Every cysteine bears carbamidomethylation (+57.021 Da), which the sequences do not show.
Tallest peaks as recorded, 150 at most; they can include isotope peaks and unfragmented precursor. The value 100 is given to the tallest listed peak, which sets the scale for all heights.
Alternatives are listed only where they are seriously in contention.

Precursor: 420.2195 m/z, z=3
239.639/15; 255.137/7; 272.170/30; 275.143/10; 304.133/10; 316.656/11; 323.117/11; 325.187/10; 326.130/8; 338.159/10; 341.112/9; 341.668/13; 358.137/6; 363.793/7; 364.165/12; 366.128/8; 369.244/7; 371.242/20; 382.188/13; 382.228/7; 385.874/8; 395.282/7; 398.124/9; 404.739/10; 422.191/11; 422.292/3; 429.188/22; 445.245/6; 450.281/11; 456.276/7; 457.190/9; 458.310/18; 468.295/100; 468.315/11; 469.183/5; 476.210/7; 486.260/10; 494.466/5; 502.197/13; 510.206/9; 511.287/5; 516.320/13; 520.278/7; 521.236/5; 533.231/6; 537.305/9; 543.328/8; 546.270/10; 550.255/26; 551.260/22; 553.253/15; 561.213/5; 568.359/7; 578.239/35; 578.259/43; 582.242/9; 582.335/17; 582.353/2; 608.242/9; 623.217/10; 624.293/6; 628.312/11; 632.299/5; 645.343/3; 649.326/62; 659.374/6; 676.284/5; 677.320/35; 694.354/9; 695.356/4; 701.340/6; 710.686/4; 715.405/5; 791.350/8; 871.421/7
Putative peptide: CRGFGVNPVPR [high]
Mods: only the fixed ones
Theoretical neutral mass: 1257.6401 Da
Error: -2.7 ppm
Backbone bonds with an ion: 6 of 10
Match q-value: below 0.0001
Protein: TonB-dependent receptor (CCNA_02910, A0A0H3CBS1)
Location: 864-874
Precursor neutral mass: 1257.637 Da
Fragment matches:
272.170 y2+
371.242 y3+
450.281 y4-H2O+
468.295 y4+
521.236 b4+
550.255 a5+
578.259 b5+
582.335 y5+
649.326 a6+
677.320 b6+
791.350 b7+

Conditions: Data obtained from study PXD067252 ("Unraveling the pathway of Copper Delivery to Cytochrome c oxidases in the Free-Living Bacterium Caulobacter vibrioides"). The sample was taken from Caulobacter vibrioides NA1000. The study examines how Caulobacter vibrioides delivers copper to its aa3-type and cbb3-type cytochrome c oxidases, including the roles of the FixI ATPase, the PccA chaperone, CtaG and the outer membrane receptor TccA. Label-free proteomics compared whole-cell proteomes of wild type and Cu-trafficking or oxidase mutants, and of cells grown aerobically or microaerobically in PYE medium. Sample conditions: strain: NA1000; material: whole cells. For digestion, trypsin was used. Instrument used: timsTOF Pro.